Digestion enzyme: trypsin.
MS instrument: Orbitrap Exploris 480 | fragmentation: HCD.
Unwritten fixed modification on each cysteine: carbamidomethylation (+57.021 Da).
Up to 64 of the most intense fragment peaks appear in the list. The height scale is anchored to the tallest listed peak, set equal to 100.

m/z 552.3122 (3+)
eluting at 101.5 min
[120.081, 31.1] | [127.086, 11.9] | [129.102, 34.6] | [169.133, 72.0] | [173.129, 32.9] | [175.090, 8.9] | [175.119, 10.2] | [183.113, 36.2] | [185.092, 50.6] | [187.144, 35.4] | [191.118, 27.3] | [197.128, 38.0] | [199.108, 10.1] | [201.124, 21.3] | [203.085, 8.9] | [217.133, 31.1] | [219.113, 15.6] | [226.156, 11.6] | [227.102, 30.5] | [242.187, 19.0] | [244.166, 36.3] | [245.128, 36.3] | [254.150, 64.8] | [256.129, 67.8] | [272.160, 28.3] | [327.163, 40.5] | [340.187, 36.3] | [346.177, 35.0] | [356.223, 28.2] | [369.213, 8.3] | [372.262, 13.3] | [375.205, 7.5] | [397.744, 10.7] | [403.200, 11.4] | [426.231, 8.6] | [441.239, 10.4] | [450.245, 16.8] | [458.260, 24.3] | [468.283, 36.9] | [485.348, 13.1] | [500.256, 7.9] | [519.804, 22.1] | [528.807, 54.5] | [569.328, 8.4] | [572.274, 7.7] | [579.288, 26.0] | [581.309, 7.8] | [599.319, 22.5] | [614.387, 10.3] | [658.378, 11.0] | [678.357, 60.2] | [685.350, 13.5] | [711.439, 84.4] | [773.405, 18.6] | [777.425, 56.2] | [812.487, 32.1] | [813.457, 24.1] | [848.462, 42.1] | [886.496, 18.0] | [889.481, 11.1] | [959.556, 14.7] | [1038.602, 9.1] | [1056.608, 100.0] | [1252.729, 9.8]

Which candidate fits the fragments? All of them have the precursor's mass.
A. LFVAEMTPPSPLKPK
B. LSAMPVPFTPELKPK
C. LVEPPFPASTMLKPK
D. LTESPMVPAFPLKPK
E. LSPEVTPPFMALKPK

B. b and y ions that find a matching peak: 3 for A, 16 for B, 3 for C, 3 for D and 4 for E.

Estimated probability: 99%
Peak assignments: 120.081: Imm-F | 129.102: y1-H2O | 169.133: internal PV-CO | 173.129: a2 | 175.090: internal AM-CO | 183.113: b2-H2O | 197.128: internal PV | 199.108: internal TP | 201.124: b2 | 203.085: internal AM | 217.133: internal PF-CO | 226.156: y2-H2O | 227.102: internal PE | 242.187: internal LK | 244.166: y2 | 245.128: internal PF | 254.150: b3-H2O | 272.160: b3 | 340.187: internal PEL | 346.177: internal PFT | 356.223: y6^2+ | 372.262: y3 | 375.205: a4 | 397.744: y7-H2O^2+ | 403.200: b4 | 468.283: internal PELK | 485.348: y4 | 500.256: b5 | 519.804: y9-H2O^2+ | 528.807: y9^2+ | 572.274: internal PFTPE | 581.309: b6-H2O | 599.319: b6 | 614.387: y5 | 678.357: b7-H2O | 685.350: internal PFTPEL | 711.439: y6 | 812.487: y7 | 959.556: y8 | 1038.602: y9-H2O | 1056.608: y9 | 1252.729: y11